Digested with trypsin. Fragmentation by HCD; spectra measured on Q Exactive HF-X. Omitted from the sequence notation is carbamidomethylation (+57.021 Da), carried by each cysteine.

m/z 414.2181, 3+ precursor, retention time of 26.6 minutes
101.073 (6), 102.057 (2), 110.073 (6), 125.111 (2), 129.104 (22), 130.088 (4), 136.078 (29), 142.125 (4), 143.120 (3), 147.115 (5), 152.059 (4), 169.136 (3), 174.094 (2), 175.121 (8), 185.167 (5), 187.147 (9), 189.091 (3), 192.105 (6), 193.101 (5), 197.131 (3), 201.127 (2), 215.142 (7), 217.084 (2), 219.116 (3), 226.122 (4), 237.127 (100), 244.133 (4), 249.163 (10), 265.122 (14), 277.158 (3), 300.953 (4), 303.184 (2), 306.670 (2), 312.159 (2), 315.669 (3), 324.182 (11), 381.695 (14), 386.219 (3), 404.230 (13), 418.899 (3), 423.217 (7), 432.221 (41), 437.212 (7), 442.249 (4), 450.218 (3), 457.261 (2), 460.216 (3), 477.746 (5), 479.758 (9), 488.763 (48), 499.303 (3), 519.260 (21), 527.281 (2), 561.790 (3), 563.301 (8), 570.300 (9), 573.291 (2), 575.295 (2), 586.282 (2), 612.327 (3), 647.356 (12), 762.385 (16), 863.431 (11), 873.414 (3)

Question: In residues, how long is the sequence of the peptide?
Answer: A total of 10 residues.

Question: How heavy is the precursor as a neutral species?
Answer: Mass (neutral) 1239.632 Da, computed as (m/z − 1.00728) × 3.

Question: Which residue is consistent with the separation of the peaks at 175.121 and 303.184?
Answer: Subtraction gives 128.063, which matches the residue mass of glutamine (Q) (128.059).

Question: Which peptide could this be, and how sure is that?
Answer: TYLTN(deam)KDTQR
Estimated confidence: secure
Close rivals: none close

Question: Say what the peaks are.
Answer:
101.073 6 immonium Q
102.057 2 ?
110.073 6 ?
125.111 2 ?
129.104 22 ?
130.088 4 ?
136.078 29 immonium Y
142.125 4 ?
143.120 3 ?
147.115 5 ?
152.059 4 ?
169.136 3 ?
174.094 2 ?
175.121 8 y1
185.167 5 ?
187.147 9 int(LT-CO)
189.091 3 int(TN(deam)-CO)
192.105 6 ?
193.101 5 ?
197.131 3 int(LT-H2O)
201.127 2 ?
215.142 7 int(LT)
217.084 2 int(TN(deam))
219.116 3 ?
226.122 4 ?
237.127 100 a2
244.133 4 int(N(deam)K)
249.163 10 int(YL-CO)
265.122 14 b2
277.158 3 int(YL)
300.953 4 ?
303.184 2 y2
306.670 2 ?
312.159 2 ?
315.669 3 y5-NH3 2+
324.182 11 y5 2+
381.695 14 y6 2+
386.219 3 y3-H2O
404.230 13 y3
418.899 3 ?
423.217 7 y7-H2O 2+
432.221 41 y7 2+
437.212 7 ?
442.249 4 ?
450.218 3 ?
457.261 2 ?
460.216 3 ?
477.746 5 ?
479.758 9 y8-H2O 2+
488.763 48 y8 2+
499.303 3 ?
519.260 21 y4
527.281 2 ?
561.790 3 ?
563.301 8 ?
570.300 9 y9 2+
573.291 2 ?
575.295 2 ?
586.282 2 ?
612.327 3 ?
647.356 12 y5
762.385 16 y6
863.431 11 y7
873.414 3 ?

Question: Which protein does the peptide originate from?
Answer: Phospholipase (CKN69_10900, A0A7Z8CXG0, Carnobacterium divergens), residues 301 to 310.

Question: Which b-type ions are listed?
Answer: b2.